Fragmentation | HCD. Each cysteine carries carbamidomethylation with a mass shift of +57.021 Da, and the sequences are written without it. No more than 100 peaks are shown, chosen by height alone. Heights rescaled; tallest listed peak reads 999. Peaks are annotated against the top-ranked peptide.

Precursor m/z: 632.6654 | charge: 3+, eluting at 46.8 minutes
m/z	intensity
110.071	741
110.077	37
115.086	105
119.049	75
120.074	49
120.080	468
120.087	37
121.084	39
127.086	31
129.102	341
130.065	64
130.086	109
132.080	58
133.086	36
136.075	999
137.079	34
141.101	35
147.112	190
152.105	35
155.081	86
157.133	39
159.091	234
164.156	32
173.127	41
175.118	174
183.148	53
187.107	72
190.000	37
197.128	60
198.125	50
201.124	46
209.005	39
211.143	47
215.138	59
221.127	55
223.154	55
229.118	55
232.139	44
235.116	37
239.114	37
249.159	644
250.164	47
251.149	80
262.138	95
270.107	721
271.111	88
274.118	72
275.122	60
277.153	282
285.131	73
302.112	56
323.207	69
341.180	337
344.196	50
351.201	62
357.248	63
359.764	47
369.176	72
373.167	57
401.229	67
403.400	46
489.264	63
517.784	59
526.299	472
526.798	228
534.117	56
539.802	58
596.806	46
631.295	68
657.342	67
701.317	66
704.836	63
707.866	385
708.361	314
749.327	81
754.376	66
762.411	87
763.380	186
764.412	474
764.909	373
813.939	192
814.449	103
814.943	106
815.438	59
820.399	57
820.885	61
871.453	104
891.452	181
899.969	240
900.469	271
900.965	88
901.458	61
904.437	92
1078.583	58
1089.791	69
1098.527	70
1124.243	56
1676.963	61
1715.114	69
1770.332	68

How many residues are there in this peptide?
The peptide has 16 residues.

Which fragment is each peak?
175.118 [y1] | 232.139 [y2] | 526.299 [y8²⁺] | 657.342 [y10²⁺] | 813.939 [y13²⁺] | 871.453 [y14²⁺] | 899.969 [y15²⁺] | 155.081 [b2] | 270.107 [b3] | 369.176 [b4] | 707.866 [b12²⁺] | 764.412 [b13²⁺] | 517.784 [y8-NH3²⁺] | 891.452 [y15-NH3²⁺] | 127.086 [a2] | 341.180 [a4] | 197.128 [internal IT-H2O] | 215.138 [internal IT] | 223.154 [internal LH-CO] | 251.149 [internal LH] | 110.071 [Imm-H] | 120.080 [Imm-F] | 159.091 [Imm-W] | 121.084 [Imm-F iso1] | 271.111 [b3 iso1] | 526.798 [y8²⁺ iso1] | 764.909 [b13²⁺ iso1] | 900.469 [y15²⁺ iso1] | 900.965 [y15²⁺ iso2]

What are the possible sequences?
1. PGDVITFDNWRLLHGR (prob. 99%)

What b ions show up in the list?
b2, b3, b4, b12 and b13.